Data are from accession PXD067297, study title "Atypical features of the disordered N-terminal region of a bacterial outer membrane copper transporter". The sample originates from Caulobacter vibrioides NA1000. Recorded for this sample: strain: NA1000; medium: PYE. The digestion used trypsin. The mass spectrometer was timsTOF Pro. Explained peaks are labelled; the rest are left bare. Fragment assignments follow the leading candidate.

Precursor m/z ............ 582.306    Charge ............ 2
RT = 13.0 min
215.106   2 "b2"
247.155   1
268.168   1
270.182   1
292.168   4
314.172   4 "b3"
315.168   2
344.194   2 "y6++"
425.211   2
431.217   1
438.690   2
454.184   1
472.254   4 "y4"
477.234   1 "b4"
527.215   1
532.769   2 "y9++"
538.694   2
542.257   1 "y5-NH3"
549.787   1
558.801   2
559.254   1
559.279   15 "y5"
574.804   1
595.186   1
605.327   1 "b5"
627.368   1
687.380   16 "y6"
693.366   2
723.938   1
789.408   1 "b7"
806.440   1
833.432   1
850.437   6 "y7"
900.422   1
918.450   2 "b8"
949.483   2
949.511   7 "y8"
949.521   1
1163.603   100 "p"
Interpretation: VDVYKSPEAR [almost certain, 99%]
Modified residues: none | Molecular formula: C51H82N14O17 | Monoisotopic mass: 1162.5982 Da | Backbone bonds with an ion: 8 of 9 | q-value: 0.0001 | Taxon: Caulobacter vibrioides | Observed mass: 1162.597 Da | Residues the ladder does not order: A9-R10